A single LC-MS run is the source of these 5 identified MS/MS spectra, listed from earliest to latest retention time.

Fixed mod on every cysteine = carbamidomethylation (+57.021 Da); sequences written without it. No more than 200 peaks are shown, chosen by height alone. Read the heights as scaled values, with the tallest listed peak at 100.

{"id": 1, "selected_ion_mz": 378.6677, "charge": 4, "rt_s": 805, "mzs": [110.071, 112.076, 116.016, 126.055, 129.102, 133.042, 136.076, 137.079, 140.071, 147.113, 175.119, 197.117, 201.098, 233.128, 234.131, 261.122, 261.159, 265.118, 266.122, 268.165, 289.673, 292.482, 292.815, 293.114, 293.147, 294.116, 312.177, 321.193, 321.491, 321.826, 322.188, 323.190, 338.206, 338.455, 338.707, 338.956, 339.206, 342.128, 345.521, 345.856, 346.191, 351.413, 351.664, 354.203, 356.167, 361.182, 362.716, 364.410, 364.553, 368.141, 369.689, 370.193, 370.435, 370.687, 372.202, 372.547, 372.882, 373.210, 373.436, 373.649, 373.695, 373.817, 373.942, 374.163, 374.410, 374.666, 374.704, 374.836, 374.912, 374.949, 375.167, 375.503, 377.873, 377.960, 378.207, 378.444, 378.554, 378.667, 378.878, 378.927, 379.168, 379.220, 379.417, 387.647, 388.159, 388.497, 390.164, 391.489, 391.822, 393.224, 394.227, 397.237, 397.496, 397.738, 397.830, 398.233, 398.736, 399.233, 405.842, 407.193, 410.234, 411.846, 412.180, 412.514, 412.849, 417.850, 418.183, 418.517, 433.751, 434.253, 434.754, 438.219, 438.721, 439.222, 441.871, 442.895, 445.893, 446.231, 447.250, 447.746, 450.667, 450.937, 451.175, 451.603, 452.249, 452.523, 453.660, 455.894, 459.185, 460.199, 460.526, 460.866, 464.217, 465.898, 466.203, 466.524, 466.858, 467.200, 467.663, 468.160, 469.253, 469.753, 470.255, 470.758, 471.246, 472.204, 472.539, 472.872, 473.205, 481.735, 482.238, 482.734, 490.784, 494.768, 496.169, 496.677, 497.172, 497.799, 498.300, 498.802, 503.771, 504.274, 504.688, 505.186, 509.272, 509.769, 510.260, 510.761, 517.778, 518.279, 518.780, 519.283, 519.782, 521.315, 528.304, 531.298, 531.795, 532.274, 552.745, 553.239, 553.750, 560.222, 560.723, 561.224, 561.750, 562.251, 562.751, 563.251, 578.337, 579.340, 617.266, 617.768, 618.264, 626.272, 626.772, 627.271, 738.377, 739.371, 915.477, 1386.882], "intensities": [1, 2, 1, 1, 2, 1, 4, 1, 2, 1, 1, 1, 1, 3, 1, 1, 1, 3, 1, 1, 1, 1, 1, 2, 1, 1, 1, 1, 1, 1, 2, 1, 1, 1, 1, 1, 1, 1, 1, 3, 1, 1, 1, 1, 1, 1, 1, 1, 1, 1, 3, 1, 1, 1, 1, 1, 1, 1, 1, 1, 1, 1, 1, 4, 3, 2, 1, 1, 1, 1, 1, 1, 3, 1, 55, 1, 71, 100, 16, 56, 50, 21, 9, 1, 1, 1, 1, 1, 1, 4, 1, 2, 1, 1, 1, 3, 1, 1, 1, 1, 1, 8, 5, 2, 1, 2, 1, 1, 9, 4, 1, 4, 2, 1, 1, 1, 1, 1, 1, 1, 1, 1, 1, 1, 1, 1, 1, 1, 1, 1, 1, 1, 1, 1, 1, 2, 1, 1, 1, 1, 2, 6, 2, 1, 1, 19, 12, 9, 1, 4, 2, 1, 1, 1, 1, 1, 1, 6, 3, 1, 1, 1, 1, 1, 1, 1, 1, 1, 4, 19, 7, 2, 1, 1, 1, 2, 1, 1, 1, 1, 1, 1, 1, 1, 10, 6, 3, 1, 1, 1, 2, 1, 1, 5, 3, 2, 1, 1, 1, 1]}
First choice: PYECSHCGKAFR (very high, 99%)
Monoisotopic mass: 1510.6446 Da; Explained intensity: 36%; Bond coverage: 11 of 11; Neutral mass: 1510.642 Da
Explained peaks: immonium H at 110.071 | immonium C(cam) at 133.042 | immonium Y at 136.076 | immonium Y iso1 at 137.079 | y1 at 175.119 | y3^2 at 197.117 | a2 at 233.128 | a2 iso1 at 234.131 | b2 at 261.122 | internal YE-CO at 265.118 | internal YE-CO iso1 at 266.122 | y5^2 at 289.673 | y7^3 at 292.482 | y7^3 iso1 at 292.815 | internal YE at 293.114 | y7^3 iso2 at 293.147 | internal YE iso1 at 294.116 | y8^3 at 321.491 | y8^3 iso1 at 321.826 | y2 at 322.188 | y2 iso1 at 323.190 | y6^2 at 369.689 | y6^2 iso1 at 370.193 | b9^3 at 373.817 | precursor-H2O^4 at 374.163 | precursor-NH3^4 at 374.410 | y9^3 at 374.836 | y9^3 iso1 at 375.167 | y9^3 iso2 at 375.503 | precursor^4 at 378.667 | b6^2 at 387.647 | b3 at 390.164 | y3 at 393.224 | y3 iso1 at 394.227 | b10^3 at 397.496 | b10^3 iso1 at 397.830 | y10^3 at 417.850 | y10^3 iso1 at 418.183 | y10^3 iso2 at 418.517 | y7^2 at 438.219 | y7^2 iso1 at 438.721 | y7^2 iso2 at 439.222 | b7^2 at 467.663 | b7^2 iso1 at 468.160 | y11^3 at 472.204 | y11^3 iso1 at 472.539 | y11^3 iso2 at 472.872 | y11^3 iso3 at 473.205 | y8^2 at 481.735 | y8^2 iso1 at 482.238 | b8^2 at 496.169 | y4 at 521.315 | y9-H2O^2 at 552.745 | y9-NH3^2 at 553.239 | b9^2 at 560.222 | b9^2 iso1 at 560.723 | b9^2 iso2 at 561.224 | y9^2 at 561.750 | y9^2 iso1 at 562.251 | y9^2 iso2 at 562.751 | y9^2 iso3 at 563.251 | y5 at 578.337 | y5 iso1 at 579.340 | y10-H2O^2 at 617.266 | y10-H2O^2 iso1 at 617.768 | y10^2 at 626.272 | y10^2 iso1 at 626.772 | y10^2 iso2 at 627.271 | y6 at 738.377

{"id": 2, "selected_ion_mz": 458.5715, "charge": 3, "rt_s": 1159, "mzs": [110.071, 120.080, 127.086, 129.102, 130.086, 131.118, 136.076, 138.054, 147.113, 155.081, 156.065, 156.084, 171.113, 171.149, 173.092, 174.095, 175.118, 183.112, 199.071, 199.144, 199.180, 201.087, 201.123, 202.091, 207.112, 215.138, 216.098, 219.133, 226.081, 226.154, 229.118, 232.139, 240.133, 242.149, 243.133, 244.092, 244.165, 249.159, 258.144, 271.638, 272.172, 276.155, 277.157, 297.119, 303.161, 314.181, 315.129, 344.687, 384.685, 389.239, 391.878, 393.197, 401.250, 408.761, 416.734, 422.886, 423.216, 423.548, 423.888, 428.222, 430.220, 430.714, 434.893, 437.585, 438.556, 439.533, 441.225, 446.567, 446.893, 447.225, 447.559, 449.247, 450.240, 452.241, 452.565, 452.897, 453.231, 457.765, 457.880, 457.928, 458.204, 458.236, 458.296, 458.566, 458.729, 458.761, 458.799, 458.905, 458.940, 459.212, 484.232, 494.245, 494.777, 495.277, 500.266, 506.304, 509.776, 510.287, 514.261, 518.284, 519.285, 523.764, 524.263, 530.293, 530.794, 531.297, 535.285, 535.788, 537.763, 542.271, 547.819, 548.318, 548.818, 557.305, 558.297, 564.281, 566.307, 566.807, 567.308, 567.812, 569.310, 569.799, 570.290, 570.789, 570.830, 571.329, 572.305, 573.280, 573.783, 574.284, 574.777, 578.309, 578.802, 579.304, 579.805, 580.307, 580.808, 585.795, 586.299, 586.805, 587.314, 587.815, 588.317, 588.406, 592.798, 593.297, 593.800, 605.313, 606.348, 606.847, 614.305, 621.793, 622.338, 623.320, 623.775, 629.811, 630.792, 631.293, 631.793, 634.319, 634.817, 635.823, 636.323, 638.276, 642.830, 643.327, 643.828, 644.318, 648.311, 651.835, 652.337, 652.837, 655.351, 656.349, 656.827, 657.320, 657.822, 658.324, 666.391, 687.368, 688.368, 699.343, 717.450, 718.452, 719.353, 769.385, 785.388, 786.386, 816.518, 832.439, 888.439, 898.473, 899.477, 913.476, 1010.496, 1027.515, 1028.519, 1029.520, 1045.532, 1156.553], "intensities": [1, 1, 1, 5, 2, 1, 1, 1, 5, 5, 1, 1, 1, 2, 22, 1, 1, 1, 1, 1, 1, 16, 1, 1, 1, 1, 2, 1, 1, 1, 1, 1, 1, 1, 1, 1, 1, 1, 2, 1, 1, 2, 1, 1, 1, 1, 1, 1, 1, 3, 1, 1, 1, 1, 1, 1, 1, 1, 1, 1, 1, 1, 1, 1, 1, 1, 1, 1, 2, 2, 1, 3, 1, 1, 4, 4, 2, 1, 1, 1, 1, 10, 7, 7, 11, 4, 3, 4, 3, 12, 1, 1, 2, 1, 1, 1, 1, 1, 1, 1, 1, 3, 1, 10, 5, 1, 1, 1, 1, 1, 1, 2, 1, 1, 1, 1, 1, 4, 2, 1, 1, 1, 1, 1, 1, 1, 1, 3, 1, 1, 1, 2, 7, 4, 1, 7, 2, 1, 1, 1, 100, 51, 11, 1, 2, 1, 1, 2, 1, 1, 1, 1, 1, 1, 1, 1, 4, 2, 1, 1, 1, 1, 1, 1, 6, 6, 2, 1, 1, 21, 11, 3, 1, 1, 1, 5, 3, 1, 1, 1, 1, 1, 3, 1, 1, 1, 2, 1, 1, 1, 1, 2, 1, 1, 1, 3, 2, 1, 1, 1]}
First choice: AENARLNSELEK (very high, 99%)
Monoisotopic mass: 1372.6947 Da; Explained intensity: 65%; Bond coverage: 11 of 11; Neutral mass: 1372.693 Da
Explained peaks: y1-H2O at 129.102 | y1-NH3 at 130.086 | y1 at 147.113 | a2 at 173.092 | a2 iso1 at 174.095 | b2 at 201.087 | b2 iso1 at 202.091 | internal EL-CO at 215.138 | internal EN-CO at 216.098 | internal EN-H2O at 226.081 | internal EL at 243.133 | internal EN at 244.092 | y2-H2O at 258.144 | b5^2 at 271.638 | y2 at 276.155 | y2 iso1 at 277.157 | b3-H2O at 297.119 | y5^2 at 303.161 | b3 at 315.129 | y3 at 389.239 | y10^3 at 391.878 | y11^3 at 434.893 | precursor-H2O^3 at 452.565 | precursor-NH3^3 at 452.897 | precursor-NH3^3 iso1 at 453.231 | internal SELE at 459.212 | b9-H2O^2 at 484.232 | y8^2 at 494.777 | y8^2 iso1 at 495.277 | y4-H2O at 500.266 | y4 at 518.284 | y4 iso1 at 519.285 | y9^2 at 530.293 | y9^2 iso1 at 530.794 | y9^2 iso2 at 531.297 | b5 at 542.271 | y10-H2O^2 at 578.309 | y10-NH3^2 at 578.802 | y10-NH3^2 iso1 at 579.304 | y10-NH3^2 iso2 at 579.805 | y10^2 at 587.314 | y10^2 iso1 at 587.815 | y10^2 iso2 at 588.317 | y5 at 605.313 | b11^2 at 614.305 | y11-H2O^2 at 642.830 | y11-NH3^2 at 643.327 | y11-NH3^2 iso1 at 643.828 | y11^2 at 651.835 | y11^2 iso1 at 652.337 | y11^2 iso2 at 652.837 | b6 at 655.351 | b6 iso1 at 656.349 | y6 at 719.353 | y7 at 832.439

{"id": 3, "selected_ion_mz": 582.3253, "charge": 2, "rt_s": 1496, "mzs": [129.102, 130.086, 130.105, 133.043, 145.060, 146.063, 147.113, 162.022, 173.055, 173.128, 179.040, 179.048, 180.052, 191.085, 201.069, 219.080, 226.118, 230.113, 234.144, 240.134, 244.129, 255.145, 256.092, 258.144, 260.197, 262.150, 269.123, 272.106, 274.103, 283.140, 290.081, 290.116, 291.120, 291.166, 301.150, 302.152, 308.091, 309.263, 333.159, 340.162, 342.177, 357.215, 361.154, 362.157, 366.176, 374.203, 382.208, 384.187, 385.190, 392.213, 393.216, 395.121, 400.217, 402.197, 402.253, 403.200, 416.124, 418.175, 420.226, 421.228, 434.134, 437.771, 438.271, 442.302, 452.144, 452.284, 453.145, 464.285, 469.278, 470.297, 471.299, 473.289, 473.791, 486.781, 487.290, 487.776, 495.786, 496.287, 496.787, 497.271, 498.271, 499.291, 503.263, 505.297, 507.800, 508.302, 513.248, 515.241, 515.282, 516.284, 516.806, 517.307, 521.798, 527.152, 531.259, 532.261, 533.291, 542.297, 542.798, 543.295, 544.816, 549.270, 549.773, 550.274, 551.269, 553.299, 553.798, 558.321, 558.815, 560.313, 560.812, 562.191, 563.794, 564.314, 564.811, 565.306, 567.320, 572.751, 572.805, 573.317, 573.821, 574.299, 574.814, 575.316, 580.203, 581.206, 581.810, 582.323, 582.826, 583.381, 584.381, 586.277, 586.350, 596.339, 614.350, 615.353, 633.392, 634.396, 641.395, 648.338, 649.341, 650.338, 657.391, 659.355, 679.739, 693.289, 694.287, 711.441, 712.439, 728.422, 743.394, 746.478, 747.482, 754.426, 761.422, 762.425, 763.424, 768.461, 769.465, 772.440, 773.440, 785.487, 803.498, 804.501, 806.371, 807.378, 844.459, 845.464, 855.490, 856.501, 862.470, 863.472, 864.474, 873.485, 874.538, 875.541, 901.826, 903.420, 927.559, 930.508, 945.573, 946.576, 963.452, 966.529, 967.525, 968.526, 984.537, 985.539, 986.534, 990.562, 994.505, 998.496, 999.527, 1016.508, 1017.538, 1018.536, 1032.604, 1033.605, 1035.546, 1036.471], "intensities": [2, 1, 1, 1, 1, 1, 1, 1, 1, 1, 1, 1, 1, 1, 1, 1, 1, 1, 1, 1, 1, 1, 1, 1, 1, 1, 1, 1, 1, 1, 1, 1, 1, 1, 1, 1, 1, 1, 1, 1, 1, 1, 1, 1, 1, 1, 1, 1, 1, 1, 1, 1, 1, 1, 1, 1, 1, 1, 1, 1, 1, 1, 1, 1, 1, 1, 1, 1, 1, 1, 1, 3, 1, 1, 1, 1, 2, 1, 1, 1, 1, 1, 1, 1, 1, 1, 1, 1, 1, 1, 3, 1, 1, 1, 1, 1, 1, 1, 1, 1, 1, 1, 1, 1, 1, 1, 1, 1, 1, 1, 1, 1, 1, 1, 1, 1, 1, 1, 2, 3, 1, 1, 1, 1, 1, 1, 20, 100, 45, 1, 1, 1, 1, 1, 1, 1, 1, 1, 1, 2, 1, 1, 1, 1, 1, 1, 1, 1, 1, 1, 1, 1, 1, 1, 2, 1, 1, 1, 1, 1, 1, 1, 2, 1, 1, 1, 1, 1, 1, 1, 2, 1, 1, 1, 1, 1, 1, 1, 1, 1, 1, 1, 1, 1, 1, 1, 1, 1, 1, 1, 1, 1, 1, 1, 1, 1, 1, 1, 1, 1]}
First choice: MSAAGLKITGSK (very high, 99%)
Monoisotopic mass: 1162.6380 Da; Explained intensity: 77%; Bond coverage: 11 of 11; Neutral mass: 1162.636 Da
Explained peaks: y1-H2O at 129.102 | y1-NH3 at 130.086 | y1-H2O iso1 at 130.105 | internal GS at 145.060 | y1 at 147.113 | a2 at 191.085 | b2-H2O at 201.069 | b2 at 219.080 | internal SAA at 230.113 | y2 at 234.144 | b3-H2O at 272.106 | b3 at 290.116 | b3 iso1 at 291.120 | y3 at 291.166 | a4 at 333.159 | b4 at 361.154 | b4 iso1 at 362.157 | y4-H2O at 374.203 | y4 at 392.213 | y4 iso1 at 393.216 | y8^2 at 402.253 | b5 at 418.175 | y9^2 at 437.771 | y9^2 iso1 at 438.271 | y10-H2O^2 at 464.285 | y10^2 at 473.289 | y10^2 iso1 at 473.791 | y5-H2O at 487.290 | a6 at 503.263 | y5 at 505.297 | y11-H2O^2 at 507.800 | y11-H2O^2 iso1 at 508.302 | b6-H2O at 513.248 | y11^2 at 516.806 | y11^2 iso1 at 517.307 | b6 at 531.259 | b6 iso1 at 532.261 | precursor-H2O^2 at 573.317 | precursor-H2O^2 iso1 at 573.821 | precursor^2 at 582.323 | precursor^2 iso1 at 582.826 | y6 at 633.392 | y6 iso1 at 634.396 | b7 at 659.355 | y7 at 746.478 | y7 iso1 at 747.482 | b8-H2O at 754.426 | b8 at 772.440 | b8 iso1 at 773.440 | y8-H2O at 785.487 | y8 at 803.498 | y8 iso1 at 804.501 | b9 at 873.485 | y9 at 874.538 | y9 iso1 at 875.541 | y10-H2O at 927.559 | b10 at 930.508 | y10 at 945.573 | y10 iso1 at 946.576 | b11-H2O at 999.527 | b11 at 1017.538 | b11 iso1 at 1018.536 | y11 at 1032.604 | y11 iso1 at 1033.605

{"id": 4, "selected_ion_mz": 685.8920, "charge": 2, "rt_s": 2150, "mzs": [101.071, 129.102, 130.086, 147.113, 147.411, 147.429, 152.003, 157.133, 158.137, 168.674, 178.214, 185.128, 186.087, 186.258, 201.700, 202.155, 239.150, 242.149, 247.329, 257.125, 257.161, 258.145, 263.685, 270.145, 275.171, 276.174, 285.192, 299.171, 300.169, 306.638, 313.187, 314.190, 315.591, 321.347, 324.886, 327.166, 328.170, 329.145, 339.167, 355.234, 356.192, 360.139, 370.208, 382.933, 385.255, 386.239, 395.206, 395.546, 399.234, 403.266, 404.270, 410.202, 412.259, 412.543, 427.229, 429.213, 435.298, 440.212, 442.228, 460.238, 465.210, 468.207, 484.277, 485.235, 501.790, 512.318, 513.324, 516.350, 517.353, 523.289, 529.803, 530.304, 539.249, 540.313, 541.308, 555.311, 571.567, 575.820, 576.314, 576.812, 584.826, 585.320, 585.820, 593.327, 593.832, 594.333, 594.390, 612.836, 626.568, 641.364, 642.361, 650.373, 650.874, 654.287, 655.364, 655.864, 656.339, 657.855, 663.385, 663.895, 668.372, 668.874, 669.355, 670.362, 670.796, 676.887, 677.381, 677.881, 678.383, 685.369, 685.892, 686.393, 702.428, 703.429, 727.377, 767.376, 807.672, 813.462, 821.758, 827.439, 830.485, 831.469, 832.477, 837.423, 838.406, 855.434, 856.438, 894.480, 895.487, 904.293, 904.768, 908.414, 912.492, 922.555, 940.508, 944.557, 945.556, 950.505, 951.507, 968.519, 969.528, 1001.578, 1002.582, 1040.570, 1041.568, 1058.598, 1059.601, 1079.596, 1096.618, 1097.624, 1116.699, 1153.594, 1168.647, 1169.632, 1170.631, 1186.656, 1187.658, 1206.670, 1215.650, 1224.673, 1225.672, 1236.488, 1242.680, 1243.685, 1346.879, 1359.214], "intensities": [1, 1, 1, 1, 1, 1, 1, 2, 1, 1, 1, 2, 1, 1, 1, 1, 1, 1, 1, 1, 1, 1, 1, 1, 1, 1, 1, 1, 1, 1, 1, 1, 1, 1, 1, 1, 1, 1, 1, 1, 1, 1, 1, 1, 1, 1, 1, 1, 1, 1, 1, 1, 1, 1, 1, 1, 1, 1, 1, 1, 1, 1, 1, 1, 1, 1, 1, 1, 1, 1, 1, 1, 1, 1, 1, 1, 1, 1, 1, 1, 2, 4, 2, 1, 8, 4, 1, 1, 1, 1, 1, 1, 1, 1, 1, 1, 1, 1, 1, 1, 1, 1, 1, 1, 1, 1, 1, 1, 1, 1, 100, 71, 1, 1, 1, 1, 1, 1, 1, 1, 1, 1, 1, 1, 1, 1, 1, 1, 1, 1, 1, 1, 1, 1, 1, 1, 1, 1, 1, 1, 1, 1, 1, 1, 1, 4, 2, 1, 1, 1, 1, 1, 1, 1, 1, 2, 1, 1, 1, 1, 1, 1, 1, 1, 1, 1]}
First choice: AIQGGLEWLKQK (very high, 99%)
Monoisotopic mass: 1369.7718 Da; Explained intensity: 97%; Bond coverage: 11 of 11; Neutral mass: 1369.769 Da
Explained peaks: immonium Q at 101.071 | y1-H2O at 129.102 | y1-NH3 at 130.086 | y1 at 147.113 | a2 at 157.133 | a2 iso1 at 158.137 | b2 at 185.128 | internal QG at 186.087 | internal IQ at 242.149 | y2-H2O at 257.161 | y2-NH3 at 258.145 | y2 at 275.171 | y2 iso1 at 276.174 | a3 at 285.192 | internal IQG at 299.171 | internal WL at 300.169 | b3 at 313.187 | b3 iso1 at 314.190 | internal IQGG at 356.192 | b4 at 370.208 | y3-H2O at 385.255 | y3-NH3 at 386.239 | a5 at 399.234 | y3 at 403.266 | y3 iso1 at 404.270 | b5-NH3 at 410.202 | b5 at 427.229 | internal LEW at 429.213 | a6 at 512.318 | a6 iso1 at 513.324 | y4 at 516.350 | y4 iso1 at 517.353 | b6-NH3 at 523.289 | y9^2 at 529.803 | y9^2 iso1 at 530.304 | b6 at 540.313 | y10-H2O^2 at 584.826 | y10-NH3^2 at 585.320 | y10-NH3^2 iso1 at 585.820 | y10^2 at 593.832 | y10^2 iso1 at 594.333 | b11^2 at 612.836 | y11-H2O^2 at 641.364 | y11^2 at 650.373 | y11^2 iso1 at 650.874 | b7 at 669.355 | b7 iso1 at 670.362 | precursor-H2O^2 at 676.887 | precursor-NH3^2 at 677.381 | precursor-NH3^2 iso1 at 677.881 | precursor-NH3^2 iso2 at 678.383 | precursor^2 at 685.892 | precursor^2 iso1 at 686.393 | y5 at 702.428 | y5 iso1 at 703.429 | y6-H2O at 813.462 | a8 at 827.439 | y6 at 831.469 | y6 iso1 at 832.477 | b8-H2O at 837.423 | b8-NH3 at 838.406 | b8 at 855.434 | b8 iso1 at 856.438 | y7 at 944.557 | y7 iso1 at 945.556 | b9-H2O at 950.505 | b9-H2O iso1 at 951.507 | b9 at 968.519 | b9 iso1 at 969.528 | y8 at 1001.578 | y8 iso1 at 1002.582 | y9 at 1058.598 | y9 iso1 at 1059.601 | b10-NH3 at 1079.596 | b10 at 1096.618 | b10 iso1 at 1097.624 | y10-H2O at 1168.647 | y10-NH3 at 1169.632 | y10-NH3 iso1 at 1170.631 | y10 at 1186.656 | y10 iso1 at 1187.658 | b11-H2O at 1206.670 | b11 at 1224.673 | b11 iso1 at 1225.672

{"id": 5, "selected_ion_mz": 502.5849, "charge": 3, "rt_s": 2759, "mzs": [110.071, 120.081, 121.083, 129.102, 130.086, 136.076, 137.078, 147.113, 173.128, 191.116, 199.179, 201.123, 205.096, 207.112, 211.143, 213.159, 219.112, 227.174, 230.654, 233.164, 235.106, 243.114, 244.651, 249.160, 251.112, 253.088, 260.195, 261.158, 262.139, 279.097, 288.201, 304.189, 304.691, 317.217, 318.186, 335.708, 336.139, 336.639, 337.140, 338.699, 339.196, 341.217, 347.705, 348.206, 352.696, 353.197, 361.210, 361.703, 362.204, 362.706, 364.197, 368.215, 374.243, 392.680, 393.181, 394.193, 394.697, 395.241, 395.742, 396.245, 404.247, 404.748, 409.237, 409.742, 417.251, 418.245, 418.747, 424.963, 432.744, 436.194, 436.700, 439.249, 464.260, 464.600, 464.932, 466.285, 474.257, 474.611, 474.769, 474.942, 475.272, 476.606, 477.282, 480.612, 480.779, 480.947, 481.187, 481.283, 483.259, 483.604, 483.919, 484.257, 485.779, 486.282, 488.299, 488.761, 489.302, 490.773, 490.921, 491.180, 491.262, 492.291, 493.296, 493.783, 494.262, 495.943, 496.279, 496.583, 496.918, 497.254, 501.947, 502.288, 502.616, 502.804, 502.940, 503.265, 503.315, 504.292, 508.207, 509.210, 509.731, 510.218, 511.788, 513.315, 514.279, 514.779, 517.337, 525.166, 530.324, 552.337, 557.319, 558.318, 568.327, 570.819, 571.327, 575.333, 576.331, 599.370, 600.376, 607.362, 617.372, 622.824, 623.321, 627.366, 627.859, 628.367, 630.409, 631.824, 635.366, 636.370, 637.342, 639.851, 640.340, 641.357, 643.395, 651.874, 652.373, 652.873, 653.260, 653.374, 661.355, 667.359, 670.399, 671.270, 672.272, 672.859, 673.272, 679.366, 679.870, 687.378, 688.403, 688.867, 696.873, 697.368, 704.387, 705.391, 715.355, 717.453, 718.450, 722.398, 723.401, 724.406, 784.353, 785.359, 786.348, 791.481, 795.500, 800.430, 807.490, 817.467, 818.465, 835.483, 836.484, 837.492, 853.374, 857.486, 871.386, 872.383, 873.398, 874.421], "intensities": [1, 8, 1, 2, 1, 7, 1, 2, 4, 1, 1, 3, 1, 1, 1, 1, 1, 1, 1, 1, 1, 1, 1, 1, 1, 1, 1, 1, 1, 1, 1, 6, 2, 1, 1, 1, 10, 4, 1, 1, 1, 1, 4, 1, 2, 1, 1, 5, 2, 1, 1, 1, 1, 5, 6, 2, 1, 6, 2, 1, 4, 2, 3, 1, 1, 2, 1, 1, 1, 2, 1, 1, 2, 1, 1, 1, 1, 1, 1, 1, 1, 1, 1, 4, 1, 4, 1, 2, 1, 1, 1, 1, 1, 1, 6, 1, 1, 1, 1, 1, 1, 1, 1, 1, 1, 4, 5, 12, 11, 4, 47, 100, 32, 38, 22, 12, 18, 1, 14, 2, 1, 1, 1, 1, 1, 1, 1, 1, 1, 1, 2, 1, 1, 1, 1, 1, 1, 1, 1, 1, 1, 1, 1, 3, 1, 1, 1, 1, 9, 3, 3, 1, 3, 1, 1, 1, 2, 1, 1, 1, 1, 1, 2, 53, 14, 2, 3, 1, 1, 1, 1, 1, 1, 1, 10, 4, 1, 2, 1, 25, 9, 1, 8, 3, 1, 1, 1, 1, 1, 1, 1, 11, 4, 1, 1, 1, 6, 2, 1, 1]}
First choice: LRFAFSIYDMDK (very high, 99%)
Monoisotopic mass: 1504.7384 Da; Explained intensity: 43%; Bond coverage: 8 of 11; Neutral mass: 1504.733 Da
Explained peaks: immonium F at 120.081 | immonium F iso1 at 121.083 | y1-H2O at 129.102 | y1-NH3 at 130.086 | immonium Y at 136.076 | immonium Y iso1 at 137.078 | y1 at 147.113 | internal SI-CO at 173.128 | internal FA-CO at 191.116 | internal SI at 201.123 | internal FS-CO at 207.112 | internal FA at 219.112 | internal FS at 235.106 | b4^2 at 244.651 | y2 at 262.139 | internal YD at 279.097 | b5^2 at 318.186 | y5^2 at 336.139 | y5^2 iso1 at 336.639 | y5^2 iso2 at 337.140 | b6-H2O^2 at 352.696 | b6-H2O^2 iso1 at 353.197 | b6^2 at 361.703 | b6^2 iso1 at 362.204 | b6^2 iso2 at 362.706 | y6^2 at 392.680 | y3 at 393.181 | b7-H2O^2 at 409.237 | b7-H2O^2 iso1 at 409.742 | b7^2 at 418.245 | b7^2 iso1 at 418.747 | y7^2 at 436.194 | y7^2 iso1 at 436.700 | b4 at 488.299 | b4 iso1 at 489.302 | b8-H2O^2 at 490.773 | y4-NH3 at 491.180 | b8-NH3^2 at 491.262 | precursor-H2O^3 at 496.583 | precursor-H2O^3 iso1 at 496.918 | precursor-H2O^3 iso2 at 497.254 | y4 at 508.207 | y4 iso1 at 509.210 | y8^2 at 509.731 | y4 iso2 at 510.218 | internal YDMD at 525.166 | b5 at 635.366 | b5 iso1 at 636.370 | y5-H2O at 653.260 | y5 at 671.270 | y5 iso1 at 672.272 | y5 iso2 at 673.272 | b6-H2O at 704.387 | b6-H2O iso1 at 705.391 | b6 at 722.398 | b6 iso1 at 723.401 | b6 iso2 at 724.406 | y6 at 784.353 | y6 iso1 at 785.359 | a7 at 807.490 | b7-H2O at 817.467 | b7-H2O iso1 at 818.465 | b7 at 835.483 | b7 iso1 at 836.484 | b7 iso2 at 837.492 | y7-H2O at 853.374 | y7 at 871.386 | y7 iso1 at 872.383

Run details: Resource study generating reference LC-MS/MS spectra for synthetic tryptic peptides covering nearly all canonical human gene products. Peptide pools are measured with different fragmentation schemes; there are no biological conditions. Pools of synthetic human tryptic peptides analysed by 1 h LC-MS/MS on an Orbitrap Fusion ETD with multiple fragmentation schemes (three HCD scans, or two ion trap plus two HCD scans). The sample: run type: standard. Fragmentation technique: HCD. The peptides are synthetic standards.